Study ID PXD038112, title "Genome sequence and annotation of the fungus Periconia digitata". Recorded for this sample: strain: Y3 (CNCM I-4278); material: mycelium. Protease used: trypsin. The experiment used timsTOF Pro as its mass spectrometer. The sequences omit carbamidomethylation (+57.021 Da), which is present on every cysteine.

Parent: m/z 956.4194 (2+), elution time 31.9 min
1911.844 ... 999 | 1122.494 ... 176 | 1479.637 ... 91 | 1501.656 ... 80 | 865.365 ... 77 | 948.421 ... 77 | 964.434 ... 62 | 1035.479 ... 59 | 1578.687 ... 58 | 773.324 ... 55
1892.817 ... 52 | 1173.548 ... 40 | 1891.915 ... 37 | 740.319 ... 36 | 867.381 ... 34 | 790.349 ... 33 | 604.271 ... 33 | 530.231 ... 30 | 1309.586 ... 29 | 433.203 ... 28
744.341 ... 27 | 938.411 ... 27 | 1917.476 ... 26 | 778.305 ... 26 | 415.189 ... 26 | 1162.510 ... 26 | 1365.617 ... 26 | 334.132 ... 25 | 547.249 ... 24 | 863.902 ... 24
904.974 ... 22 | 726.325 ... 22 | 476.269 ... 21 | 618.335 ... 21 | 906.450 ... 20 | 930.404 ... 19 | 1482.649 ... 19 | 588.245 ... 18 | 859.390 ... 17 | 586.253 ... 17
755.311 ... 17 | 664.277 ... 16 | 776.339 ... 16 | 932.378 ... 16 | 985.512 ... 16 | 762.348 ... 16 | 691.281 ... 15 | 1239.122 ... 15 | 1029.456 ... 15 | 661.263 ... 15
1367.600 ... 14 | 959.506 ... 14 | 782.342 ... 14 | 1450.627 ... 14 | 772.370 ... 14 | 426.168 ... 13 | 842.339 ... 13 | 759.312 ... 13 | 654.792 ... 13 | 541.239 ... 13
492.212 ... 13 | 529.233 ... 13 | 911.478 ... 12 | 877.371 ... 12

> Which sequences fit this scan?
EGFVNGWSAVNCDTLDK
ID confidence: high
Other possibilities: none in contention

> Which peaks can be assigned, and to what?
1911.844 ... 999 precursor+ | 1122.494 ... 176 y(10)+ | 1479.637 ... 91 y(13)+ | 1501.656 ... 80 unassigned | 865.365 ... 77 y(7)+ | 948.421 ... 77 b(9)+ | 964.434 ... 62 y(8)+ | 1035.479 ... 59 y(9)+ | 1578.687 ... 58 y(14)+ | 773.324 ... 55 b(7)-NH3+
1892.817 ... 52 unassigned | 1173.548 ... 40 unassigned | 1891.915 ... 37 unassigned | 740.319 ... 36 y(13)++ | 867.381 ... 34 unassigned | 790.349 ... 33 b(7)+ | 604.271 ... 33 b(6)+ | 530.231 ... 30 b(5)-NH3+ | 1309.586 ... 29 unassigned | 433.203 ... 28 b(4)+
744.341 ... 27 unassigned | 938.411 ... 27 unassigned | 1917.476 ... 26 unassigned | 778.305 ... 26 unassigned | 415.189 ... 26 b(4)-H2O+ | 1162.510 ... 26 unassigned | 1365.617 ... 26 y(12)+ | 334.132 ... 25 b(3)+ | 547.249 ... 24 b(5)+ | 863.902 ... 24 unassigned
904.974 ... 22 unassigned | 726.325 ... 22 unassigned | 476.269 ... 21 y(4)+ | 618.335 ... 21 unassigned | 906.450 ... 20 unassigned | 930.404 ... 19 b(9)-H2O+ | 1482.649 ... 19 unassigned | 588.245 ... 18 unassigned | 859.390 ... 17 b(8)-H2O+ | 586.253 ... 17 b(6)-H2O+
755.311 ... 17 unassigned | 664.277 ... 16 unassigned | 776.339 ... 16 unassigned | 932.378 ... 16 unassigned | 985.512 ... 16 unassigned | 762.348 ... 16 a(7)+ | 691.281 ... 15 unassigned | 1239.122 ... 15 unassigned | 1029.456 ... 15 b(10)-H2O+ | 661.263 ... 15 unassigned
1367.600 ... 14 unassigned | 959.506 ... 14 unassigned | 782.342 ... 14 unassigned | 1450.627 ... 14 unassigned | 772.370 ... 14 unassigned | 426.168 ... 13 unassigned | 842.339 ... 13 unassigned | 759.312 ... 13 unassigned | 654.792 ... 13 y(11)++ | 541.239 ... 13 unassigned
492.212 ... 13 unassigned | 529.233 ... 13 b(5)-H2O+ | 911.478 ... 12 unassigned | 877.371 ... 12 b(8)+

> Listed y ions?
y4, y7, y8, y9, y10, y11, y12, y13 and y14.

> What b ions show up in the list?
b3, b4, b5, b6, b7, b8 and b9.

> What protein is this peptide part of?
Defective in cullin neddylation protein (PDIGIT_LOCUS14419, A0A9W4XUL1), residues 296 to 312.

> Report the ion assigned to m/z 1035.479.
m/z 1035.479 represents y(9)+, namely the last 9 residues (AVNCDTLDK), charge 1+.